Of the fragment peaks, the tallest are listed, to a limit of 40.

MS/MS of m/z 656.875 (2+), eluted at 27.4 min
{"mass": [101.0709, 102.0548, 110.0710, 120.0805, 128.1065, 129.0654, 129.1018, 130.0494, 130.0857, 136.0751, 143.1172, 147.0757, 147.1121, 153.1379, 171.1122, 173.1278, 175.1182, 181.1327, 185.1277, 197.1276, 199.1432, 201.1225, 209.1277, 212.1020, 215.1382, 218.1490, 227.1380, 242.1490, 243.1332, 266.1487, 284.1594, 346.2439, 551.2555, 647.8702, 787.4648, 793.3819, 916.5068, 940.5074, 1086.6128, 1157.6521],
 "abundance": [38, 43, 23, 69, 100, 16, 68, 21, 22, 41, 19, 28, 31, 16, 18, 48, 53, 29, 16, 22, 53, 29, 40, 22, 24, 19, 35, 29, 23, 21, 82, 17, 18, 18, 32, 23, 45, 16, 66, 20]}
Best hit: [Acetyl]-LAGLEEALQKAK (75%)
Precursor neutral mass: 1311.735 Da
Assigned peaks: {"101.0709": "immonium Q", "102.0548": "immonium E", "128.1065": "a1", "129.0654": "internal AG", "129.1018": "y1-H2O", "130.0857": "y1-NH3", "143.1172": "internal GL-CO", "147.1121": "y1", "171.1122": "internal GL", "185.1277": "internal AL", "199.1432": "a2", "201.1225": "y2-NH3", "209.1277": "b2-H2O", "215.1382": "internal LE-CO", "218.1490": "y2", "227.1380": "b2", "242.1490": "internal LQ", "243.1332": "internal LE", "266.1487": "b3-H2O", "284.1594": "b3", "346.2439": "y3", "647.8702": "parent-H2O 2+", "787.4648": "y7", "916.5068": "y8", "1086.6128": "y10", "1157.6521": "y11"}

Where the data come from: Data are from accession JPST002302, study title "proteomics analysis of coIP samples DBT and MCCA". The sample was prepared from Mus musculus. Recorded for this sample: genotype: wild type; treatment: anti-MCCA antibody pull-down. Peptides were generated by digestion with trypsin. Recorded with HCD fragmentation (instrument: Q Exactive).